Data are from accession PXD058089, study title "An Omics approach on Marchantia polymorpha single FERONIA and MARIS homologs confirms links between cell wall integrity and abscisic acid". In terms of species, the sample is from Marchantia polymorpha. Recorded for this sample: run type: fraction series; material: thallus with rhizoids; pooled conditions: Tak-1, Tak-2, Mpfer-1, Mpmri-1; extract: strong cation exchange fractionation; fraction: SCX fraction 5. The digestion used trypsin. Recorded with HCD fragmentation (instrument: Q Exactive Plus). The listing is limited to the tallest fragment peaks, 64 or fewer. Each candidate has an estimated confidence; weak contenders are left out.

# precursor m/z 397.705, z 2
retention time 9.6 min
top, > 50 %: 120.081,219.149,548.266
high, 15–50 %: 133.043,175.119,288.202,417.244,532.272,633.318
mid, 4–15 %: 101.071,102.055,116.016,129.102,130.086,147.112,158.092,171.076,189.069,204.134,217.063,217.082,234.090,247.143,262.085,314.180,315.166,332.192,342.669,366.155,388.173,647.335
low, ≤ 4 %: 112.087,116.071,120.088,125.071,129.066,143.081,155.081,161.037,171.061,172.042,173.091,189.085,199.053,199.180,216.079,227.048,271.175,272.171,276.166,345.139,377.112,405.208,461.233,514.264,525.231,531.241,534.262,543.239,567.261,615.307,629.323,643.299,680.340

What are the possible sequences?
  FVSEQGK (99%)

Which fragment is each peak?
imm(Q) = 101.071, imm(E) = 102.055, imm(F) = 120.081, y1-H2O = 129.102, y1-NH3 = 130.086, y1 = 147.112, SE-CO internal = 189.085, y2 = 204.134, SE internal = 217.082, a2 = 219.149, b2 = 247.143, y3-H2O = 314.180, y3-NH3 = 315.166, y3 = 332.192, SEQ internal = 345.139, y4 = 461.233, y5-NH3 = 531.241, y5 = 548.266, y6-H2O = 629.323, y6 = 647.335

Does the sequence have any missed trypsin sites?
Zero.

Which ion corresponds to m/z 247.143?
The signal at m/z 247.143 corresponds to b2, namely the first 2 residues (FV), charge 1+.